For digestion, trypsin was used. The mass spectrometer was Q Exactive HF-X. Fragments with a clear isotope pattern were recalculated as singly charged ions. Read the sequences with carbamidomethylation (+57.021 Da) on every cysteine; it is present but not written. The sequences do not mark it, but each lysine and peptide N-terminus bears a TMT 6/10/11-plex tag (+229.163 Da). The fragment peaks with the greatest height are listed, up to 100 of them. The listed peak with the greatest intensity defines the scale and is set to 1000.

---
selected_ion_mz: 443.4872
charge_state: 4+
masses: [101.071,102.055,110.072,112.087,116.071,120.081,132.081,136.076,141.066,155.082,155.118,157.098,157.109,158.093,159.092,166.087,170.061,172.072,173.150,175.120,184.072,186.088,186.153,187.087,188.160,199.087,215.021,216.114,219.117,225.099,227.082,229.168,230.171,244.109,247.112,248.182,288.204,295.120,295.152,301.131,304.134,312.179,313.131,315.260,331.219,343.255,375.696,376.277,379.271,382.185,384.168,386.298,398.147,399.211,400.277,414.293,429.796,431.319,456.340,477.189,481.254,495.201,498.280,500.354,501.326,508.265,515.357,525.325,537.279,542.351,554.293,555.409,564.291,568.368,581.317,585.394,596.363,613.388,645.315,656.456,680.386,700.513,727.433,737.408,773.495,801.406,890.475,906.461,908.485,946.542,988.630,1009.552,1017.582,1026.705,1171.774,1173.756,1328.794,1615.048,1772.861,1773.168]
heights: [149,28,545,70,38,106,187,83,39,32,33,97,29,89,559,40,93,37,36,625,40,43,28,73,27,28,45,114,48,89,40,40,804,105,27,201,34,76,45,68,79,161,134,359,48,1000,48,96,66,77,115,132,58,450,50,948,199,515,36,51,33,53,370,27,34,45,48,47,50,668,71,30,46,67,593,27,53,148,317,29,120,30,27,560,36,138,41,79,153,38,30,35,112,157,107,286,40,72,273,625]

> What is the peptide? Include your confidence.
{"LAQANGWGVM(+15.99)VSHR": 0.99}

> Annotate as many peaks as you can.
175.120 y1 +R; 312.179 y2 +H; 399.211 y3 +S; 498.280 y4 +V; 645.315 y5 +M(+15.99); 801.406 y7 +GV; 343.255 b1 +L; 414.293 b2 +A; 542.351 b3 +Q; 613.388 b4 +A; 727.433 b5 +N; 157.109 y1-H2O; 158.093 y1-NH3; 295.152 y2-NH3; 382.185 y3-NH3; 481.254 y4-NH3; 581.317 y5-CH4SO; 680.386 y6-CH4SO; 737.408 y7-CH4SO; 525.325 b3-NH3; 596.363 b4-NH3; 1009.552 b8-H2O; 315.260 a1; 386.298 a2; 585.394 a4; 157.098 int(GV); 172.072 int(NG); 186.088 int(AN); 216.114 int(GW-CO); 219.117 int(VM(+15.99)-CO); 225.099 int(SH); 244.109 int(GW); 247.112 int(VM(+15.99)); 301.131 int(GWG); 304.134 int(GVM(+15.99)); 101.071 Q immonium; 110.072 H immonium; 112.087 R-NH3 immonium; 159.092 W immonium; 230.171 cleaved tag

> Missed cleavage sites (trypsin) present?
Zero missed sites.

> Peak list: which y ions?
y1, y2, y3, y4, y5 and y7.

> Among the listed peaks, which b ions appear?
b1, b2, b3, b4 and b5.

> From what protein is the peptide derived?
Alpha-enolase (ENO1, P06733), residues 359 to 372.